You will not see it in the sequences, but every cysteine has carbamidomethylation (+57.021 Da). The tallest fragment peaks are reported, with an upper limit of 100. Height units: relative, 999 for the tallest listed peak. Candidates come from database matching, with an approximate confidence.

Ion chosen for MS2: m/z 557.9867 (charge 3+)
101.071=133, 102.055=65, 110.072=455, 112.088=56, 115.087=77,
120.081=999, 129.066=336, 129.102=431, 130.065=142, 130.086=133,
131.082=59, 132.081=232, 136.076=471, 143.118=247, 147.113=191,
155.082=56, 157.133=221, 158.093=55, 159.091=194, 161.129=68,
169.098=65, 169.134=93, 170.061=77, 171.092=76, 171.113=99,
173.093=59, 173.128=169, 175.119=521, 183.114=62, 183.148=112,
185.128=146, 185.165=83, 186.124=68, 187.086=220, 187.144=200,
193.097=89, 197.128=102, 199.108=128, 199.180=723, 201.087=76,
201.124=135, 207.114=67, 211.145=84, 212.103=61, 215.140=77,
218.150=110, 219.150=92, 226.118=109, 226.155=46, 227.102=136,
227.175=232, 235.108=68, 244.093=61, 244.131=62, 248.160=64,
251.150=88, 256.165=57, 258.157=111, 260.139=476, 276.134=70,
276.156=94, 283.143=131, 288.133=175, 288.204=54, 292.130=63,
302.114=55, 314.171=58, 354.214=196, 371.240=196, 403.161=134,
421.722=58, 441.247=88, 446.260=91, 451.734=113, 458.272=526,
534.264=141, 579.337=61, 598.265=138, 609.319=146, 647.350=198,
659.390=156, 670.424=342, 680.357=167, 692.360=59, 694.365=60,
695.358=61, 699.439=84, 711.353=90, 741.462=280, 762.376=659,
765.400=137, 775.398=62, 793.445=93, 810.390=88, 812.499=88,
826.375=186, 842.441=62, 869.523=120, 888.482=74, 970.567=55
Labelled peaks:
- 175.119: y1+ +R
- 371.240: y3+ +PV
- 186.124: y3++
- 458.272: y4+ +S
- 670.424: y6+ +IV
- 741.462: y7+ +A
- 812.499: y8+ +A
- 970.567: y10+ +GT
- 227.175: b2+ +LI
- 158.093: y1-NH3+
- 354.214: y3-NH3+
- 441.247: y4-NH3+
- 842.441: b9-H2O+
- 199.180: a2+
- 226.118: internal TAA-H2O
- 244.131: internal TAA
- 256.165: internal AAI
- 276.134: internal AFG
- 314.171: internal IEA
- 102.055: imm. E
- 112.088: imm. R-NH3
- 120.081: imm. F
Suggested sequence: LIEAFGAGTAAIVSPVR (secure)
PTMs: none
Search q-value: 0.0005
Species: Neurospora crassa
Order not shown by the fragments: E3-A7, G8-T9, I12-V13, P15-V16

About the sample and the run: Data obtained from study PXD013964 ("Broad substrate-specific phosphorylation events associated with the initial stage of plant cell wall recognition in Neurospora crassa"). Sample: Neurospora crassa. Protein digestion was performed with trypsin. Instrument of acquisition: Q Exactive.